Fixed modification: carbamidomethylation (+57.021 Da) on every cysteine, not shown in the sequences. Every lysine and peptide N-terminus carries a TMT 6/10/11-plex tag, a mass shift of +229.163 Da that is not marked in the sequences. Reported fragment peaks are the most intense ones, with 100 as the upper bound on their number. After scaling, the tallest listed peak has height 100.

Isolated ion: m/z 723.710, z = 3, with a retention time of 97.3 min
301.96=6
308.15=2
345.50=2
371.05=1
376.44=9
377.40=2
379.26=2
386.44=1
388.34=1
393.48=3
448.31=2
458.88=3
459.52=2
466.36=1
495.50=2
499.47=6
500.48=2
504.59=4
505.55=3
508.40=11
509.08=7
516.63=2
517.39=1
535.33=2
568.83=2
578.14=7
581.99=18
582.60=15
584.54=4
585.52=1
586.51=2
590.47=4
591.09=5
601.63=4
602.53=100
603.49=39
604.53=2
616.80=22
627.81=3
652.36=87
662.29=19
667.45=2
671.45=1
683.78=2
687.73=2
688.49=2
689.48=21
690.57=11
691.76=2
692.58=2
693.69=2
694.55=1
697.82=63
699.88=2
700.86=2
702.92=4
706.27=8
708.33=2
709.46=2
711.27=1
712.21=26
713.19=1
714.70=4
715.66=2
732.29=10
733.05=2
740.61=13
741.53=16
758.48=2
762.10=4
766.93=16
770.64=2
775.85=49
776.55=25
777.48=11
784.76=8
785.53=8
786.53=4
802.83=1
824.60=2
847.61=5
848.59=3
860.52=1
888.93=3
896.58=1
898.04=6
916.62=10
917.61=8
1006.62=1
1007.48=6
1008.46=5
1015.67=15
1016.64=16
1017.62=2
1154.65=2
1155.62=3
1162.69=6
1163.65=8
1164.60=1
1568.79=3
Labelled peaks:
376.44 → y1+
602.53 → y3+
301.96 → y3++
689.48 → y4+
776.55 → y5+
847.61 → y6+
1007.48 → y7+
1154.65 → y8+
578.14 → y8++
499.47 → b3+
586.51 → b4+
785.53 → b6+
916.62 → b7+
1015.67 → b8+
508.40 → b8++
1162.69 → b9+
581.99 → b9++
662.29 → b10++
697.82 → b11++
584.54 → y3-H2O+
688.49 → b11-H2O++
775.85 → b13-H2O++
377.40 → y1+ isotope
500.48 → b3+ isotope
585.52 → y3-H2O+ isotope
603.49 → y3+ isotope
690.57 → y4+ isotope
777.48 → y5+ isotope
786.53 → b6+ isotope
848.59 → y6+ isotope
Match: GVLSQAMVM[Oxidation]CASSPEK
Probability: 0.99
Mods: oxidation on M9; Formula: C85[13C]8H159N21[15N]2O29S3; Share of listed intensity explained: 55%; Bond coverage: 11 of 15; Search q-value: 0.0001; Species: Homo sapiens; Measured neutral mass: 2168.108 Da

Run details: The biological material was derived from Homo sapiens. Experimental condition: run type: fraction series; strain: Jurkat; material: cells; health: T-cell acute lymphoblastic leukemia cell line; time: 4 hours; tmt channels: vehicle (DMSO) x3, ALV1 1 µM, ALV2 1 µM; fraction: 8. Proteolytic enzyme: trypsin. How were the spectra acquired? On Orbitrap Fusion Lumos, using CID. Expect fragment mass errors of up to 0.5 m/z.